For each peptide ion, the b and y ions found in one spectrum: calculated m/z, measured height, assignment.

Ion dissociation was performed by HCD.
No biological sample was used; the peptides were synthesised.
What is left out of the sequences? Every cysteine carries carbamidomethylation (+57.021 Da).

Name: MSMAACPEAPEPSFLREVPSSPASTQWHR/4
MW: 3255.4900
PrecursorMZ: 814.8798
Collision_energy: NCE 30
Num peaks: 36
175.119 167 y1
219.080 154 b2
312.178 34 y2
350.120 155 b3
407.701 22 y6^2+
421.157 94 b4
491.746 158 y8^2+
492.194 54 b5
498.257 65 y3
535.262 41 y9^2+
578.778 16 y10^2+
626.316 63 y4
627.305 96 y11^2+
652.225 45 b6
676.839 58 y12^2+
694.689 44 y18^3+
727.363 80 y5
770.054 55 y20^3+
793.733 23 y21^3+
814.395 183 y6
869.098 65 y23^3+
885.433 87 y7
949.487 24 y16^2+
982.485 193 y8
993.003 61 y17^2+
1041.529 748 y18^2+
1069.517 53 y9
1106.051 83 y19^2+
1154.577 999 y20^2+
1156.549 95 y10
1190.096 299 y21^2+
1253.602 176 y11
1254.617 247 y22^2+
1303.143 127 y23^2+
1352.671 48 y12
1481.713 29 y13

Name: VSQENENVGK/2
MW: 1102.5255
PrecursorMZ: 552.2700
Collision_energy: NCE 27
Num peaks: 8
147.113 627 y1
187.108 629 b2
459.220 999 y8^2+
502.736 853 y9^2+
660.331 529 y6
789.374 797 y7
917.432 799 y8
1004.464 785 y9

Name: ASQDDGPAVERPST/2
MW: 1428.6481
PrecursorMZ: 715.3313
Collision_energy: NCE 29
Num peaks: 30
120.066 7 y1
159.076 111 b2
207.098 19 y2
287.135 65 b3
304.150 330 y3
402.162 170 b4
428.730 132 y8^2+
457.241 22 y9^2+
460.251 436 y4
517.189 161 b5
563.760 18 b11^2+
572.267 11 y11^2+
574.210 77 b6
589.294 999 y5
612.286 8 b12^2+
636.297 147 y12^2+
655.802 21 b13^2+
671.263 30 b7
679.813 59 y13^2+
688.362 492 y6
742.300 62 b8
759.400 132 y7
841.369 73 b9
856.452 827 y8
913.474 918 y9
970.411 22 b10
1028.501 405 y10
1126.512 196 b11
1143.528 548 y11
1271.586 32 y12

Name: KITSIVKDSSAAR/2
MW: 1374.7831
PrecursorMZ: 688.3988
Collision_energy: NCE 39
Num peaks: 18
175.119 430 y1
242.186 116 b2
246.156 43 y2
317.193 38 y3
343.234 42 b3
367.693 77 y7^2+
404.225 65 y4
430.266 44 b4
491.257 909 y5
567.809 215 y11^2+
606.284 541 y6
624.351 41 y12^2+
734.379 757 y7
833.448 927 y8
946.532 337 y9
1033.564 503 y10
1134.611 999 y11
1247.695 162 y12

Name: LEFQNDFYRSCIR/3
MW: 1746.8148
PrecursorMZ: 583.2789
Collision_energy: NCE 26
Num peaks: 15
175.119 6 y1
243.134 191 b2
346.187 5 y5^2+
390.202 8 b3
427.719 9 y6^2+
501.253 43 y7^2+
518.261 2 b4
535.266 2 y4
558.766 24 y8^2+
607.285 5 b9^2+
615.788 135 y9^2+
679.817 163 y10^2+
747.331 2 b6
753.351 999 y11^2+
817.873 248 y12^2+

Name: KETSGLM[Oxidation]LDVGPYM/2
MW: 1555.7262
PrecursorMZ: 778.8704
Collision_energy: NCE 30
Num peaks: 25
150.058 181 y1
258.145 75 b2
313.122 392 y2
359.193 118 b3
382.186 71 b7^2+
410.174 999 y3
446.225 62 b4
467.196 783 y4
496.242 122 b9^2+
503.246 41 b5
545.776 34 b10^2+
566.264 167 y5
574.287 109 b11^2+
616.330 265 b6
622.813 206 b12^2+
704.345 61 b13^2+
763.365 194 b7
794.375 38 y7
876.450 217 b8
941.411 37 y8
991.477 435 b9
1090.545 604 b10
1111.516 25 y10
1147.566 753 b11
1407.682 46 b13

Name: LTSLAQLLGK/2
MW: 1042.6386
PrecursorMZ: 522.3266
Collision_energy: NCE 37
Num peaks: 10
147.113 460 y1
204.134 451 y2
215.139 990 b2
317.218 650 y3
430.302 541 y4
558.361 348 y5
629.398 946 y6
742.482 230 y7
829.514 999 y8
930.562 437 y9

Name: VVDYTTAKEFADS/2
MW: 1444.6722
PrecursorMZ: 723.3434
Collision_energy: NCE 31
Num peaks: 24
106.050 127 y1
199.144 828 b2
221.077 388 y2
292.114 53 y3
314.171 999 b3
439.182 33 y4
477.234 68 b4
504.256 37 b9^2+
568.225 20 y5
578.282 64 b5
679.330 35 b6
696.320 342 y6
750.367 60 b7
767.357 264 y7
868.405 341 y8
878.462 13 b8
969.452 392 y9
1007.504 108 b9
1132.516 181 y10
1154.573 69 b10
1225.610 41 b11
1247.543 482 y11
1340.637 22 b12
1346.611 53 y12

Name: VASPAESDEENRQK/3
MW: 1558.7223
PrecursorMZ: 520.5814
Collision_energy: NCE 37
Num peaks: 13
147.113 999 y1
171.113 701 b2
258.145 367 b3
355.198 321 b4
503.233 263 y8^2+
567.755 348 y9^2+
603.273 686 y10^2+
651.800 770 y11^2+
674.358 405 y5
695.316 442 y12^2+
803.401 308 y6
1005.460 583 y8
1134.502 433 y9

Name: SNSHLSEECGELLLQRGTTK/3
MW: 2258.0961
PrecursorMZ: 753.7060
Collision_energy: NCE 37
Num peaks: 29
147.113 340 y1
202.082 209 b2
248.160 158 y2
402.240 72 y7^2+
406.230 106 y4
426.173 525 b4
442.691 66 b8^2+
458.782 100 y8^2+
515.324 112 y9^2+
522.706 51 b9^2+
539.257 386 b5
562.331 222 y5
626.289 175 b6
688.372 109 y12^2+
690.389 530 y6
752.893 80 y13^2+
755.332 125 b7
803.473 999 y7
860.930 138 y15^2+
884.374 273 b8
916.557 804 y8
1029.641 340 y9
1044.405 72 b9
1101.427 163 b10
1158.684 113 y10
1215.706 253 y11
1230.469 330 b11
1343.553 92 b12
1375.736 101 y12